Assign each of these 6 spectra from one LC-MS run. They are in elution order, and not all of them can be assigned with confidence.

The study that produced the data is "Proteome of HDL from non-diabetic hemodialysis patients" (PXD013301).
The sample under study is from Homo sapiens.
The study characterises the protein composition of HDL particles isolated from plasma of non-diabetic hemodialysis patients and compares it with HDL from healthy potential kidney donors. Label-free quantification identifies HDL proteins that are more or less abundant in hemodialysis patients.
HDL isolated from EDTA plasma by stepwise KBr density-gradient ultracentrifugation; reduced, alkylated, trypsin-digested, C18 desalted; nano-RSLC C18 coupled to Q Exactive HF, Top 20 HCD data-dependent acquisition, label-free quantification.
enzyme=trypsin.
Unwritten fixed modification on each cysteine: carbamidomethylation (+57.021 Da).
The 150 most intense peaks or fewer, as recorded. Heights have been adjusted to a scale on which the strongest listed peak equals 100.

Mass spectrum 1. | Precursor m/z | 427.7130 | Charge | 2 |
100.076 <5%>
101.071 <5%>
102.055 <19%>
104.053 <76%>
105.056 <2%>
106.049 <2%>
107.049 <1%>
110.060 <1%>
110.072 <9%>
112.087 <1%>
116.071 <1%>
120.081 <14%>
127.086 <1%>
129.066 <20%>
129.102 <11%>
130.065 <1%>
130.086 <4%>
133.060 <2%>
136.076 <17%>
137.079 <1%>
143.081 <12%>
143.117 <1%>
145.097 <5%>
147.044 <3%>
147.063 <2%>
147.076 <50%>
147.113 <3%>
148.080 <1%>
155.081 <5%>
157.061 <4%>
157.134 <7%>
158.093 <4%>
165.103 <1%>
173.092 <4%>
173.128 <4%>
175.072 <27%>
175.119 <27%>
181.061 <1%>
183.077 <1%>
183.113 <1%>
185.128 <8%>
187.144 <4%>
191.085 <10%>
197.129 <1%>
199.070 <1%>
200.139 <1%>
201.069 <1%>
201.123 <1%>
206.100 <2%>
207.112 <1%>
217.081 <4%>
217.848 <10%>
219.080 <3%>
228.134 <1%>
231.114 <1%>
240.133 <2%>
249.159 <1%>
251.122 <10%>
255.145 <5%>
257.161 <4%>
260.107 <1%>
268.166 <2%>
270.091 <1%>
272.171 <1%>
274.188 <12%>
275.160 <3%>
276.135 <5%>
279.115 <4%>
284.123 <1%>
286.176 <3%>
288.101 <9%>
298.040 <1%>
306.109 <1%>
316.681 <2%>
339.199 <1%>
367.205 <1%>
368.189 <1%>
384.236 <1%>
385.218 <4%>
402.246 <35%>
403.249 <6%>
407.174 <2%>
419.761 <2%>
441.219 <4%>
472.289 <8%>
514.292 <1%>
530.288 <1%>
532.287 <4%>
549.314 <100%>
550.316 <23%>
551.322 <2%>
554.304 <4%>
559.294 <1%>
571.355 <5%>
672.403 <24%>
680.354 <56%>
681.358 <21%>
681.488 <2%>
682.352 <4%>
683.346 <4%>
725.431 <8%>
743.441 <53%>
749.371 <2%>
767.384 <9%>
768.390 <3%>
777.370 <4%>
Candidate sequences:
* SSMFQVR (0.99)
Elemental formula: C36H59N11O11S; Bonds covered: 6 of 6; Neutral mass: 853.411 Da; Order taken from the database: none
Explained peaks:
175.119: y1
274.188: y2
402.246: y3
549.314: y4
275.160: y4^2
680.354: y5
767.384: y6
175.072: b2
306.109: b3
158.093: y1-17
257.161: y2-17
384.236: y3-18
385.218: y3-17
532.287: y4-17
749.371: y6-18
157.061: b2-18
288.101: b3-18
147.076: a2
191.085: internal SM-28
200.139: internal QV-28
201.069: internal SM-18
219.080: internal SM
228.134: internal QV
251.122: internal MF-28
276.135: internal FQ
279.115: internal MF
407.174: internal MFQ
101.071: Imm-Q
104.053: Imm-M
112.087: Imm-R-17
120.081: Imm-F
105.056: Imm-M M+1
148.080: a2 M+1
403.249: y3 M+1
550.316: y4 M+1
551.322: y4 M+2
681.358: y5 M+1
768.390: y6 M+1

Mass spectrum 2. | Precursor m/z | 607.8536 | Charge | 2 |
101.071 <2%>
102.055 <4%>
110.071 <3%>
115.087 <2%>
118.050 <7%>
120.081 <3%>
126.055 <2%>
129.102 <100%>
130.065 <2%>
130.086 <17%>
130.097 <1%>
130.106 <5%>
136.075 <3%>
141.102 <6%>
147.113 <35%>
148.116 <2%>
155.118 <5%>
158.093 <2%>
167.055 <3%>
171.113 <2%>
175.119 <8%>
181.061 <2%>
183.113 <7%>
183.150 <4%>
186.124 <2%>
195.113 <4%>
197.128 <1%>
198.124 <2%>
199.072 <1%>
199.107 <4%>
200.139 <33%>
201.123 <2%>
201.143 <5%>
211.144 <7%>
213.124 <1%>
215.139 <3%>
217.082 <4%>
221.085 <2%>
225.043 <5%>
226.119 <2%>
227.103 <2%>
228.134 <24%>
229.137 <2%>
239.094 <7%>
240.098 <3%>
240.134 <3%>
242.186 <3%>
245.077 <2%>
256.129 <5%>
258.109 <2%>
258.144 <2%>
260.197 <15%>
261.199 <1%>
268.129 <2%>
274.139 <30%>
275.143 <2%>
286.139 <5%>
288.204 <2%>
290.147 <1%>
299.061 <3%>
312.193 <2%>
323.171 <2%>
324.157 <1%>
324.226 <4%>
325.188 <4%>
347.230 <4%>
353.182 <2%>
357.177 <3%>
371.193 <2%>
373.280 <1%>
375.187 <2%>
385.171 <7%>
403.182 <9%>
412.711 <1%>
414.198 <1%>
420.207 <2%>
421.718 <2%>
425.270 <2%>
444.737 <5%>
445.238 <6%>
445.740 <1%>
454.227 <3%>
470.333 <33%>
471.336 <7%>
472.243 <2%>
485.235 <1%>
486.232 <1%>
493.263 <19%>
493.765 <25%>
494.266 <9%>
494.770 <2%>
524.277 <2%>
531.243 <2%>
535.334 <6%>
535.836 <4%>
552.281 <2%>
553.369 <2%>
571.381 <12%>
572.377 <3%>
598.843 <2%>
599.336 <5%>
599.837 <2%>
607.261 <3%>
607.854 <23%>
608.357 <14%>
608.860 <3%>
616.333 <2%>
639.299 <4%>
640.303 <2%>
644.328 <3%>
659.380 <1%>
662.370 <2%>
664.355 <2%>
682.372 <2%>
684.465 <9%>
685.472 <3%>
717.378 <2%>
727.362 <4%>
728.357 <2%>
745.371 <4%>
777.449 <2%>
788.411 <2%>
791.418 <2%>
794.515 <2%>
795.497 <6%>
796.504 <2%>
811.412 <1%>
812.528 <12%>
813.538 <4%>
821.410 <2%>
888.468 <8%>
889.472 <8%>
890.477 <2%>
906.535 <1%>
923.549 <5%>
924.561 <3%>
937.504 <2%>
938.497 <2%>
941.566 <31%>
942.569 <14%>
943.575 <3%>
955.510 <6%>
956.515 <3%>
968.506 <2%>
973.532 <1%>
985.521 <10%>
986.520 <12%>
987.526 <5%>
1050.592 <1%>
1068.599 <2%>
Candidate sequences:
* KLQEEVDLLK (0.65)
Neutral mass: 1213.693 Da
Explained peaks:
147.113: y1
260.197: y2
373.280: y3
242.186: b2
421.718: b7^2
955.510: b8
1068.599: b9
129.102: y1-18
130.086: y1-17
412.711: b7-18^2
937.504: b8-18
1050.592: b9-18
598.843: parent-18^2
599.336: parent-17^2
607.854: parent^2
101.071: Imm-Q
102.055: Imm-E
148.116: y1 M+1
261.199: y2 M+1
599.837: parent-17^2 M+1
608.357: parent^2 M+1
608.860: parent^2 M+2
956.515: b8 M+1

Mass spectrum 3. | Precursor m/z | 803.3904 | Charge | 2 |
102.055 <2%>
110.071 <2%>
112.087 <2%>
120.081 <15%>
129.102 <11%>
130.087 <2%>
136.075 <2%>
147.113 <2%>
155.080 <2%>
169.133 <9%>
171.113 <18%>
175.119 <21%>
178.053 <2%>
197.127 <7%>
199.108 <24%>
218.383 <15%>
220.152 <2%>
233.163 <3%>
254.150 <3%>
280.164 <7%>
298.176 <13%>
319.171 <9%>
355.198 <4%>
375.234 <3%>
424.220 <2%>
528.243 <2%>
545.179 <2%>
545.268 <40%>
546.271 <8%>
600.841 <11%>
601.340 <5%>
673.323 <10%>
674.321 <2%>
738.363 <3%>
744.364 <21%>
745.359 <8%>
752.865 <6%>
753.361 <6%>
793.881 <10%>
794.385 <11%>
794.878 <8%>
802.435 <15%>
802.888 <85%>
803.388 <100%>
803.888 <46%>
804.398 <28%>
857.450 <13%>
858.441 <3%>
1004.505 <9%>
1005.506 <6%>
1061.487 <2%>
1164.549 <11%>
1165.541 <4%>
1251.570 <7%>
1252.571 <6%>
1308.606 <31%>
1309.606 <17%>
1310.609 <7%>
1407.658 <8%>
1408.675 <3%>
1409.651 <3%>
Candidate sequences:
* TPVGSCFLAQPESGR (0.99)
Elemental formula: C68H108N20O23S; Bonds covered: 12 of 14; Neutral mass: 1604.766 Da; Order taken from the database: P11-E12, S13-G14
Explained peaks:
175.119: y1
319.171: y3
545.268: y5
673.323: y6
744.364: y7
857.450: y8
1004.505: y9
1164.549: y10
1251.570: y11
1308.606: y12
1407.658: y13
752.865: y14^2
199.108: b2
298.176: b3
355.198: b4
528.243: y5-17
280.164: b3-18
424.220: b5-18
171.113: a2
794.385: parent-18^2
803.388: parent^2
169.133: internal PV-28
197.127: internal PV
254.150: internal PVG
102.055: Imm-E
112.087: Imm-R-17
120.081: Imm-F
546.271: y5 M+1
674.321: y6 M+1
753.361: y14^2 M+1
803.888: parent^2 M+1
1005.506: y9 M+1
1252.571: y11 M+1
1309.606: y12 M+1
1310.609: y12 M+2

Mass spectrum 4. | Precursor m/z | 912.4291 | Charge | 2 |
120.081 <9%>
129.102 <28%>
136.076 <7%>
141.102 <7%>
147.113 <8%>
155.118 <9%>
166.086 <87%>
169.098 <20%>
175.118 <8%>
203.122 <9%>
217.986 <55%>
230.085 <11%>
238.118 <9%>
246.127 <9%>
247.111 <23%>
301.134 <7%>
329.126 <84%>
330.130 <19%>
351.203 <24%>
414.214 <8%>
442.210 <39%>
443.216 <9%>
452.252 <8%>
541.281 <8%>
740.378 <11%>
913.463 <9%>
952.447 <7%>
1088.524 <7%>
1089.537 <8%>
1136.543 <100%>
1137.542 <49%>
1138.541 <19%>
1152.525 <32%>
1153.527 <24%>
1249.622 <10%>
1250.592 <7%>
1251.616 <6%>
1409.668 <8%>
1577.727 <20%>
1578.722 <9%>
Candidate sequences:
* VM[+15.9949]PACLPSPDYMVTAR (0.90)
Elemental formula: C78H126N20O24S3; Bonds covered: 7 of 15; Neutral mass: 1822.844 Da; Order taken from the database: V1-M2, P3-A4, P7-S8, P9-D10, Y11-A15
Explained peaks:
175.118: y1
740.378: y6
952.447: y8
1136.543: y10
1249.622: y11
1409.668: y12
1577.727: y14
247.111: b2
351.203: b4-64
329.126: internal PAC
442.210: internal PACL
136.076: Imm-Y
330.130: internal PAC M+1
443.216: internal PACL M+1
1137.542: y10 M+1
1138.541: y10 M+2
1578.722: y14 M+1

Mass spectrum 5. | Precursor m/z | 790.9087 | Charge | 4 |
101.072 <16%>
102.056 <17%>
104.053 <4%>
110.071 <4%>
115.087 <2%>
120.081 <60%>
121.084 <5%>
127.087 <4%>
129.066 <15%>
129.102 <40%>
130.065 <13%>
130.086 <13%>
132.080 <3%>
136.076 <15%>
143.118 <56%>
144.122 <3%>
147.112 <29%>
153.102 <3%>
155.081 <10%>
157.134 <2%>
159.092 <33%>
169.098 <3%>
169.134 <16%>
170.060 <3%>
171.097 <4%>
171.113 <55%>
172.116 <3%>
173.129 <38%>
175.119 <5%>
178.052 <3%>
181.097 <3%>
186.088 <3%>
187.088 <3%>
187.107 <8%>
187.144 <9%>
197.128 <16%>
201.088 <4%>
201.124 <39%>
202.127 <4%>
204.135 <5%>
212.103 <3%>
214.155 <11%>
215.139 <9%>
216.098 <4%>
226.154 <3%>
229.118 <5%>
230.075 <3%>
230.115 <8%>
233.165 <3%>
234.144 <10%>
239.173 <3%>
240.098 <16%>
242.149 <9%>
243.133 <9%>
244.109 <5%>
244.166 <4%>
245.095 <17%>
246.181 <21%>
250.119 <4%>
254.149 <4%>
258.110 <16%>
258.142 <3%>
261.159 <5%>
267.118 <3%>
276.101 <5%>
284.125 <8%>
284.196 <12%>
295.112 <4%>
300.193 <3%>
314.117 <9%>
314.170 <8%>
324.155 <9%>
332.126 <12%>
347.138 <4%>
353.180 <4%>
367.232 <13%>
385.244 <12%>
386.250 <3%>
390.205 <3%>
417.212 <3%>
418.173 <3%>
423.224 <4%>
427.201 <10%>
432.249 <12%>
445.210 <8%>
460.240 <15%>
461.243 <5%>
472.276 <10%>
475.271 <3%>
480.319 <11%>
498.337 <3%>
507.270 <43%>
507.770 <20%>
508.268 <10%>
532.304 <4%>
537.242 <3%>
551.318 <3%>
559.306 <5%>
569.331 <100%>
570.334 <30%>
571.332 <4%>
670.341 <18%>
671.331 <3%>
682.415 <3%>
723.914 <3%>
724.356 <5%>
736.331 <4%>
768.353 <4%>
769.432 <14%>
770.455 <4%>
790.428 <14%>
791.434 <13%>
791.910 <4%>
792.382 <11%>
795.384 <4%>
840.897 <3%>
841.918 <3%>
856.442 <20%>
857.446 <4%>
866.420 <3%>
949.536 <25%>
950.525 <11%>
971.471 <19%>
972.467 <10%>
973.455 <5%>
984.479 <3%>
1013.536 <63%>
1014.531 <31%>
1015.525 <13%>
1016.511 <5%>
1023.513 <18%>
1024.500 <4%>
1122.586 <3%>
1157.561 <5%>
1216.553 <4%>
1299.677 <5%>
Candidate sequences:
* AVLTIDEKGTEAAGAM[+15.9949]FLEAIPM[+15.9949]SIPPEVK (0.90)
Elemental formula: C140H230N32O46S2; Bonds covered: 10 of 29; Neutral mass: 3159.606 Da; Order taken from the database: A1-V2, I5-A13, G14-I21, P22-S24, P27-E28
Explained peaks:
147.112: y1
246.181: y2
472.276: y4
569.331: y5
682.415: y6
1013.536: y9
507.270: y9^2
171.113: b2
284.196: b3
385.244: b4
1299.677: b13
129.102: y1-18
130.086: y1-17
551.318: y5-18
949.536: y9-64
475.271: y9-64^2
153.102: b2-18
367.232: b4-18
480.319: b5-18
670.341: b14-17^2
143.118: a2
101.072: internal AG-28
129.066: internal AG
173.129: internal SI-28
187.144: internal LT-28
197.128: internal LT-18
201.088: internal EA
201.124: internal SI
215.139: internal LT
229.118: internal ID
233.165: internal FL-28
243.133: internal LE
245.095: internal PM[+15.9949]
258.142: internal EK
261.159: internal FL
267.118: internal M[+15.9949]F-28
276.101: internal GAM[+15.9949]
295.112: internal M[+15.9949]F
314.117: internal PM[+15.9949]S-18
314.170: internal LEA
324.155: internal PPE
332.126: internal PM[+15.9949]S
347.138: internal AGAM[+15.9949]
390.205: internal FLE
423.224: internal PPEV
445.210: internal IPM[+15.9949]S
102.056: Imm-E
104.053: Imm-M
120.081: Imm-F
121.084: Imm-F M+1
144.122: a2 M+1
172.116: b2 M+1
202.127: internal SI M+1
386.250: b4 M+1
507.770: y9^2 M+1
508.268: y9^2 M+2
570.334: y5 M+1
1014.531: y9 M+1

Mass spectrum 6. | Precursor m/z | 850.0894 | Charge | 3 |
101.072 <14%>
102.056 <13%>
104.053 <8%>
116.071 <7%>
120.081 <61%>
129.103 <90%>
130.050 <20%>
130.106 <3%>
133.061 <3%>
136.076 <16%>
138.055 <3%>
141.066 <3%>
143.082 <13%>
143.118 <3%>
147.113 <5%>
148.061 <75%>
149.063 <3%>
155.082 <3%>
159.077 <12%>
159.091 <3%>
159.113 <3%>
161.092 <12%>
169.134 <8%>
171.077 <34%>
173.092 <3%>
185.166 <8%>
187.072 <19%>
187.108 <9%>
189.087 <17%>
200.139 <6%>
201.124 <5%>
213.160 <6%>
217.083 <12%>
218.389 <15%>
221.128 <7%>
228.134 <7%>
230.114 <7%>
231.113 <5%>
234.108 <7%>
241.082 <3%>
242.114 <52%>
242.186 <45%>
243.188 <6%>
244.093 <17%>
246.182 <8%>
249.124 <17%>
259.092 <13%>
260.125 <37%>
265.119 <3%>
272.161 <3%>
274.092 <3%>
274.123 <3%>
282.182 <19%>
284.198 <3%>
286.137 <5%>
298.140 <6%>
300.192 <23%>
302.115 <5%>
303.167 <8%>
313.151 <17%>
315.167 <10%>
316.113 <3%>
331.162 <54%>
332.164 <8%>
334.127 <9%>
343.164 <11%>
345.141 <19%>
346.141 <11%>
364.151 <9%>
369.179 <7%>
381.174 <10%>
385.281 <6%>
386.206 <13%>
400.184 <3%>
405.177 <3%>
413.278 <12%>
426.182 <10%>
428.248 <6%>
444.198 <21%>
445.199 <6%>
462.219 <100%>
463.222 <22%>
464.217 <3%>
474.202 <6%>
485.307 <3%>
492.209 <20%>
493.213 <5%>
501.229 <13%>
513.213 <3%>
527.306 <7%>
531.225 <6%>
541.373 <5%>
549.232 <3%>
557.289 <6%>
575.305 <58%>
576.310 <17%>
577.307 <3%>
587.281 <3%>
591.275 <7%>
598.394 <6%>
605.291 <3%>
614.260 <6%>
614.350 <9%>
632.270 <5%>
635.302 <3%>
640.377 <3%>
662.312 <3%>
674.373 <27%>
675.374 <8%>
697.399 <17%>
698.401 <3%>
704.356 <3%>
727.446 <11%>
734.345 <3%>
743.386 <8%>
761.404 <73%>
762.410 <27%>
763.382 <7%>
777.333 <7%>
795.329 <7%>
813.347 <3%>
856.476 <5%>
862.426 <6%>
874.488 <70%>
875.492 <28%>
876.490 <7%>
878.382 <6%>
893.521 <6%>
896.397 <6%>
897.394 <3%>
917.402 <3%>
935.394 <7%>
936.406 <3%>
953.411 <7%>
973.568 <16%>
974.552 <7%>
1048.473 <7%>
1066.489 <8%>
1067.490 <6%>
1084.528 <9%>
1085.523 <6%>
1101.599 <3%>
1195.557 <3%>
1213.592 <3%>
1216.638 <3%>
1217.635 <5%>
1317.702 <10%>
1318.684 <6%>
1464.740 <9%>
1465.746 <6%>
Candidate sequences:
* STAAMSTYTGIFTDQVLSVLKGEE (0.99)
Elemental formula: C111H178N26O40S; Bonds covered: 15 of 23; Neutral mass: 2547.246 Da; Order taken from the database: S1-T2, M5-S6, T7-Y8, T9-F12, D14-Q15, G22-E23
Explained peaks:
148.061: y1
334.127: y3
462.219: y4
575.305: y5
674.373: y6
761.404: y7
874.488: y8
973.568: y9
1216.638: y11
1317.702: y12
189.087: b2
260.125: b3
331.162: b4
549.232: b6
813.347: b8
130.050: y1-18
259.092: y2-18
316.113: y3-18
557.289: y5-18
743.386: y7-18
856.476: y8-18
171.077: b2-18
242.114: b3-18
313.151: b4-18
531.225: b6-18
632.270: b7-18
795.329: b8-18
953.411: b10-18
1066.489: b11-18
161.092: a2
303.167: a4
141.066: internal TG-18
143.082: internal AA
155.082: internal TA-18
159.077: internal TG
159.113: internal SV-28
173.092: internal TA
185.166: internal VL-28
187.072: internal GE
187.108: internal SV
200.139: internal QV-28
201.124: internal LS
213.160: internal VL
217.083: internal TD
221.128: internal FT-28
228.134: internal QV
231.113: internal FT-18
242.186: internal LK
244.093: internal DQ
249.124: internal FT
265.119: internal TY
272.161: internal TGI
274.123: internal AAM
282.182: internal VLS-18
300.192: internal VLS
315.167: internal KGE
343.164: internal DQV
345.141: internal TDQ
346.141: internal FTD-18
364.151: internal FTD
413.278: internal LSVL
428.248: internal QVLS
492.209: internal FTDQ
101.072: Imm-Q
102.056: Imm-E
104.053: Imm-M
120.081: Imm-F
136.076: Imm-Y
149.063: y1 M+1
243.188: internal LK M+1
332.164: b4 M+1
463.222: y4 M+1
493.213: internal FTDQ M+1
576.310: y5 M+1
675.374: y6 M+1
762.410: y7 M+1
875.492: y8 M+1
876.490: y8 M+2
1067.490: b11-18 M+1
1217.635: y11 M+1